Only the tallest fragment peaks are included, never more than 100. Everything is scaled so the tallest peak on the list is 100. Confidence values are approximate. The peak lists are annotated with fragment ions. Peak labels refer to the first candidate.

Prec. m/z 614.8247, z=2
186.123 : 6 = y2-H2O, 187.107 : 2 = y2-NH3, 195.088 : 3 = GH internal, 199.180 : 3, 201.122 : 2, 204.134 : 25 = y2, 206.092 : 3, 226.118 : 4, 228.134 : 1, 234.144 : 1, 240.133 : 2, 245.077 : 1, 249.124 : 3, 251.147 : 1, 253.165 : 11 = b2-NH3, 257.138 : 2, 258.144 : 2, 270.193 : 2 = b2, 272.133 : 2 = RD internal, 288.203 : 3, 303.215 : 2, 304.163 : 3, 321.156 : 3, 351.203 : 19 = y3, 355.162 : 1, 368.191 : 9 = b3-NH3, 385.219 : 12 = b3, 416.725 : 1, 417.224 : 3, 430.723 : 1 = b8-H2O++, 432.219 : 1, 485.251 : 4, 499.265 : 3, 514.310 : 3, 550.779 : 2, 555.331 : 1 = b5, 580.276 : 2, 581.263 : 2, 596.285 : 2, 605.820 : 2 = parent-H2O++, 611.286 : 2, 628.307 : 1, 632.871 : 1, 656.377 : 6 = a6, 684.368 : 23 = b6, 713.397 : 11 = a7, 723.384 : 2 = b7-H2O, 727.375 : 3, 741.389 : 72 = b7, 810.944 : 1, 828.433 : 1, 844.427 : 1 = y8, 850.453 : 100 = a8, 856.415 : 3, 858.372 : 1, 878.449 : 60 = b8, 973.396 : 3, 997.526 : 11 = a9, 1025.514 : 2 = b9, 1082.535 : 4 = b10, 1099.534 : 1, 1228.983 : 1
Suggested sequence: IRDLGEGHFGK - 0.99
Monoisotopic mass: 1227.6360 Da
Precursor error: -1.0 ppm
Matched intensity: 83%
Bond coverage: 8 of 10
Neutral mass: 1227.635 Da

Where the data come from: Taxon: Homo sapiens. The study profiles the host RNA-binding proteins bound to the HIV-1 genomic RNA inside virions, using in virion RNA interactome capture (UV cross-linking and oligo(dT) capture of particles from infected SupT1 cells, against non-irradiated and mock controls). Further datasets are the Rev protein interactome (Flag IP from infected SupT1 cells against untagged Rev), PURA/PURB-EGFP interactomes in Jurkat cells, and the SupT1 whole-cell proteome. Conditions of this sample: strain: SupT1; material: Flag immunoprecipitate from cell lysate. The proteins were cleaved with trypsin. The experiment used Q Exactive as its mass spectrometer. These are deconvoluted peaks, so an ion of higher charge, the precursor included, can appear at its 1+ m/z.